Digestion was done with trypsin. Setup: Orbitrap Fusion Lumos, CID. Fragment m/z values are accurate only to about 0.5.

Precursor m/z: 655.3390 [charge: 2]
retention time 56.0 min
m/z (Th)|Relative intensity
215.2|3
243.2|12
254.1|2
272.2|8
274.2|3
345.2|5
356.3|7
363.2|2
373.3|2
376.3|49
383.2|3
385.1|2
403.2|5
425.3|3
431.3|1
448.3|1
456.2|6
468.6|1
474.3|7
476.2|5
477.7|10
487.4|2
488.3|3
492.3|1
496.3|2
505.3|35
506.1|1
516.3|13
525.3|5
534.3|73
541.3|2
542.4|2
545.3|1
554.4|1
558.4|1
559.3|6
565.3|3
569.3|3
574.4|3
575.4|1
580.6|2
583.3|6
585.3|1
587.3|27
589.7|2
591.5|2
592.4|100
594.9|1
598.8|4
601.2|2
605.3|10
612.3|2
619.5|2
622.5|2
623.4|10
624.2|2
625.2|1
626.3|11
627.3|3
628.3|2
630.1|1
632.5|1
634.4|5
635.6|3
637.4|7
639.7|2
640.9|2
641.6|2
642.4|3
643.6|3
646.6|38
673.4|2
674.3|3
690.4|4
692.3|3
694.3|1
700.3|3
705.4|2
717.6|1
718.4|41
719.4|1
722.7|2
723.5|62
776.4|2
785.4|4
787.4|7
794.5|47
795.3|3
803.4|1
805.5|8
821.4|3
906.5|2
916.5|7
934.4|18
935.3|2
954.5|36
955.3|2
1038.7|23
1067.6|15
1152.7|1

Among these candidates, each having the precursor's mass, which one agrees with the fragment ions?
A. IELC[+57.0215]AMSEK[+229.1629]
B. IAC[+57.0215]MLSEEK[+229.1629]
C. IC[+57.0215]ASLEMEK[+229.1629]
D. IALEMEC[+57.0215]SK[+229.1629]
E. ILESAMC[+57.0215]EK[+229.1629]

A, namely IELC[+57.0215]AMSEK[+229.1629].

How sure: almost certain
Fragment assignments:
  215.2 a2
  243.2 b2
  356.3 b3
  376.3 y1
  477.7 y6++
  505.3 y2
  516.3 b4
  534.3 y7++
  559.3 a5
  569.3 b5-H2O
  574.4 y3-H2O
  587.3 b5
  592.4 y3
  598.8 y8++
  646.6 prec-H2O++
  690.4 a6
  700.3 b6-H2O
  705.4 y4-H2O
  718.4 b6
  719.4 b6 M+1
  723.5 y4
  776.4 y5-H2O
  787.4 b7-H2O
  794.5 y5
  805.5 b7
  916.5 b8-H2O
  934.4 b8
  935.3 b8 M+1
  954.5 y6
  1067.6 y7